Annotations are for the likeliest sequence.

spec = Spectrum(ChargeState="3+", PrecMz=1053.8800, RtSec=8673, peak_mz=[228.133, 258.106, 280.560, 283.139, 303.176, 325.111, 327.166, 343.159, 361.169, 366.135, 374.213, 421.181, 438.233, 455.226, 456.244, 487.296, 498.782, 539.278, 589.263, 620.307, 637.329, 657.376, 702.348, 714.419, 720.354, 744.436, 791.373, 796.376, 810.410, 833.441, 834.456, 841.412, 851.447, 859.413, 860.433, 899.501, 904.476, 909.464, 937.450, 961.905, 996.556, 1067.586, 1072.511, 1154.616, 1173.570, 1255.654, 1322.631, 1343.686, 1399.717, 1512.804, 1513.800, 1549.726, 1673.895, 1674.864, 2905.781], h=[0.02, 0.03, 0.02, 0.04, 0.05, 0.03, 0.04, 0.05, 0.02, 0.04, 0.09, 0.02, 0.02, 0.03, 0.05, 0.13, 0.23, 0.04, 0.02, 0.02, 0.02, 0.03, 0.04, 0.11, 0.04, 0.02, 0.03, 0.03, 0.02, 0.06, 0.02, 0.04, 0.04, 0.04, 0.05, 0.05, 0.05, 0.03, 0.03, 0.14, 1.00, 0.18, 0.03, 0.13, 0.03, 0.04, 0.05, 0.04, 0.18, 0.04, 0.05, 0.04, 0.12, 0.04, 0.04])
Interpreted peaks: {"y(2) +QR": 303.176, "y(3) +A": 374.213, "y(4) +L": 487.296, "y(7) +GGI": 714.419, "y(9) +GQ": 899.501, "y(10) +P": 996.556, "y(10)++": 498.782, "y(11) +A": 1067.586, "y(12) +S": 1154.616, "y(13) +T": 1255.654, "y(15) +GS": 1399.717, "y(16) +I": 1512.804, "b(4)": 361.169, "b(8)": 851.447, "b(4)-H2O": 343.159, "b(5)-H2O": 456.244, "b(7)-H2O": 720.354, "b(8)-H2O": 833.441, "b(9)-H2O": 904.476, "int(GGI)": 228.133, "int(QE)": 258.106, "int(PGQ)": 283.139, "y(16) 13C": 1513.800}
Candidate: TSATITYLAQEDGPVVIGSTSAPGQGGILAQR isolated at M+1
Estimated confidence: 50%
Alternative assignments: TSATITYLAQ[+0.9840]EDGPVVIGSTSAPGQGGILAQR - 40%
Protein match: Translocon-associated protein subunit beta (SSR2, P43308)
Position in protein: 106-137

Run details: Species sampled: Homo sapiens. The sample: material: cultured cells; medium: RPMI 1640 with 10% fetal calf serum. These are HCD spectra.